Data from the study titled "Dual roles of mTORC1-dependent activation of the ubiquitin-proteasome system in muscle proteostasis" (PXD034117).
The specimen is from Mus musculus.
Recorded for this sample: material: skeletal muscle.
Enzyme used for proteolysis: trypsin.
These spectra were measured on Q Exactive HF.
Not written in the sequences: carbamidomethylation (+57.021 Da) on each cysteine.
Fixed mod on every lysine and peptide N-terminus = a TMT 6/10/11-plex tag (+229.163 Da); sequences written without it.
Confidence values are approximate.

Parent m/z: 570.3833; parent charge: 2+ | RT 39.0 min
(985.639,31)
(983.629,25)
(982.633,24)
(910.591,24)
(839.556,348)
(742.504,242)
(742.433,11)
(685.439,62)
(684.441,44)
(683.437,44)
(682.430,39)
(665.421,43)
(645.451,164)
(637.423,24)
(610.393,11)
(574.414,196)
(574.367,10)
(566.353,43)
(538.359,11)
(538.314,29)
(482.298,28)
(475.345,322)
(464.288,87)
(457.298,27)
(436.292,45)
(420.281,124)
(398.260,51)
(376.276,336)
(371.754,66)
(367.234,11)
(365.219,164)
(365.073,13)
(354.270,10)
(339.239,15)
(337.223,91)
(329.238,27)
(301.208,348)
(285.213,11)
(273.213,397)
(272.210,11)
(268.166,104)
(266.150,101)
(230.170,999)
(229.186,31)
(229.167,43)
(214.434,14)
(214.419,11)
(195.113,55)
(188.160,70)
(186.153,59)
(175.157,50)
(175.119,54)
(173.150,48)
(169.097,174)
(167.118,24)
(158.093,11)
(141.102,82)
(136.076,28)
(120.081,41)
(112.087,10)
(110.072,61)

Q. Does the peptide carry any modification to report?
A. No, there is none to report.

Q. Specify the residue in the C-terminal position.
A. K, lysine.

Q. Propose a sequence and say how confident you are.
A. APPAVVK
Certainty: almost certain, 99%

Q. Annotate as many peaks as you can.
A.
141.102: int. PA-CO
167.118: int. PP-CO
169.097: int. PA
195.113: int. PP
230.170: whole tag
266.150: int. PPA
268.166: int. PAV
273.213: a(1)
301.208: b(1)
365.219: int. PPAV
367.234: int. PAVV
371.754: y(5) 2+
376.276: y(1)
398.260: b(2)
420.281: y(6) 2+
464.288: int. PPAVV
475.345: y(2)
538.359: a(4)
566.353: b(4)
574.414: y(3)
637.423: a(5)
645.451: y(4)
665.421: b(5)
742.504: y(5)
839.556: y(6)

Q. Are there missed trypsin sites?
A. It has none.

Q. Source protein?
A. Titin (Ttn, A2ASS6), residues 12369 to 12375.